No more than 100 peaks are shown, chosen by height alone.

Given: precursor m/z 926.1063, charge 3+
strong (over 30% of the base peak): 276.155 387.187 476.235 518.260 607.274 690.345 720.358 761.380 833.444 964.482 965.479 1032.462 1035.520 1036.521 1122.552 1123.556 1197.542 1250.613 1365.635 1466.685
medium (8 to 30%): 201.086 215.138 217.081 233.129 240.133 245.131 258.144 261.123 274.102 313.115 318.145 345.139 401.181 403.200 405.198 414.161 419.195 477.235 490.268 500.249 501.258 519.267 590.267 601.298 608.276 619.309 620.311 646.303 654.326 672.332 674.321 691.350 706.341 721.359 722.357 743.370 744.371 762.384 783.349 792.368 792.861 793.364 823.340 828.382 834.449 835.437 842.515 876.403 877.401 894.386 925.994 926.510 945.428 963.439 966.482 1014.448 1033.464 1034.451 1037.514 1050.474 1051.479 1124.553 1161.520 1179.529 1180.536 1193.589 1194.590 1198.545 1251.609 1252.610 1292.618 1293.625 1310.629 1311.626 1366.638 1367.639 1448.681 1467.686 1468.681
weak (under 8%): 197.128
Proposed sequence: PYGTVTAAN[Deamidated]SSFLTDGASAMLIMAEEK - very strong, 99%
Modifications: deamidation on N9
Chemical formula: C120H190N28O43S2
Error: -0.4 ppm
Intensity explained: 88%
Organism: Homo sapiens
Residues whose order the peaks leave open: P1-Y2, E26-K27
Peak identities: 197.13 = LT-H2O internal, 201.09 = AE internal, 215.14 = LT internal, 217.08 = TD internal, 233.13 = a2, 245.13 = ML internal, 258.14 = y2-H2O, 261.12 = b2, 274.10 = AN[Deamidated]S internal, 276.16 = y2, 318.15 = b3, 345.14 = AAN[Deamidated]S internal, 387.19 = y3-H2O, 401.18 = b4-H2O, 403.20 = SAML internal, 405.20 = y3, 419.20 = b4, 476.24 = y4, 477.24 = FLTD internal, 490.27 = a5, 500.25 = b5-H2O, 518.26 = b5, 519.27 = b5 isotope, 601.30 = b6-H2O, 607.27 = y5, 608.28 = y5 isotope, 619.31 = b6, 620.31 = b6 isotope, 672.33 = b7-H2O, 674.32 = y13-H2O^2, 690.35 = b7, 691.35 = b7 isotope, 720.36 = y6, 721.36 = y6 isotope, 722.36 = y6 2nd isotope, 743.37 = b8-H2O, 744.37 = b8-H2O isotope, 761.38 = b8, 762.38 = b8 isotope, 833.44 = y7, 834.45 = y7 isotope, 876.40 = b9, 877.40 = b9 isotope, 945.43 = b10-H2O, 963.44 = b10, 964.48 = y8, 965.48 = y8 isotope, 966.48 = y8 2nd isotope, 1032.46 = b11-H2O, 1033.46 = b11-H2O isotope, 1035.52 = y9, 1036.52 = y9 isotope, 1050.47 = b11, 1051.48 = b11 isotope, 1122.55 = y10, 1123.56 = y10 isotope, 1124.55 = y10 2nd isotope, 1179.53 = b12-H2O, 1180.54 = b12-H2O isotope, 1193.59 = y11, 1194.59 = y11 isotope, 1197.54 = b12, 1198.55 = b12 isotope, 1250.61 = y12, 1251.61 = y12 isotope, 1252.61 = y12 2nd isotope, 1292.62 = b13-H2O, 1293.63 = b13-H2O isotope, 1310.63 = b13, 1311.63 = b13 isotope, 1365.64 = y13, 1366.64 = y13 isotope, 1367.64 = y13 2nd isotope, 1448.68 = y14-H2O, 1466.69 = y14, 1467.69 = y14 isotope, 1468.68 = y14 2nd isotope

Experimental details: The sample was sourced from Homo sapiens. Conditions of this sample: material: high-grade serous ovarian tumour tissue; clinical group: high-grade serous ovarian cancer. For digestion, trypsin was used. Fragmentation mode: HCD.